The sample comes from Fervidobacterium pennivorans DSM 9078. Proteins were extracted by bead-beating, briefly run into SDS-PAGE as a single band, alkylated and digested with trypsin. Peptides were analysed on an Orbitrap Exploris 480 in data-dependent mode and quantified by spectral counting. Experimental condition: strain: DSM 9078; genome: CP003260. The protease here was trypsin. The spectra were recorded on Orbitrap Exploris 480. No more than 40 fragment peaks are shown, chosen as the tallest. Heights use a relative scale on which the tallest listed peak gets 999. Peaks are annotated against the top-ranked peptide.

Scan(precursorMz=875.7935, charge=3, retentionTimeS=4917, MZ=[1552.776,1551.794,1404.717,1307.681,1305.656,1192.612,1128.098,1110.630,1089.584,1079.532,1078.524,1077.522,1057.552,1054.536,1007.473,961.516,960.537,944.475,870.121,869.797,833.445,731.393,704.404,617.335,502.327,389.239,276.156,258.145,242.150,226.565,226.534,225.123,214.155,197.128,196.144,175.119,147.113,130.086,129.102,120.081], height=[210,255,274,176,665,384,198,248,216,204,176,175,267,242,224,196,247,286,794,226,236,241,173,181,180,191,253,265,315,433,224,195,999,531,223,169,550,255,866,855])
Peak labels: 120.08 = immonium F; 129.10 = y1-H2O; 130.09 = y1-NH3; 147.11 = y1; 214.16 = a2; 225.12 = b2-NH3; 242.15 = b2; 258.15 = y2-H2O; 276.16 = y2; 389.24 = y3; 502.33 = y4; 731.39 = y6; 869.80 = precursor-H2O³⁺; 870.12 = precursor-NH3³⁺; 944.48 = b8-NH3; 960.54 = y8; 961.52 = b8; 1057.55 = b9-NH3; 1089.58 = y9; 1128.10 = y19²⁺; 1192.61 = y20²⁺; 1305.66 = y11; 1404.72 = y12; 1551.79 = y13
Top hit: QIEFSDKLIFVSEETKNDILEK
Est. probability: 0.99
Mods: none
Calculated mass: 2624.3585 Da
Precursor error: +0.1 ppm
Matched intensity: 71%
Bond coverage: 13 of 21
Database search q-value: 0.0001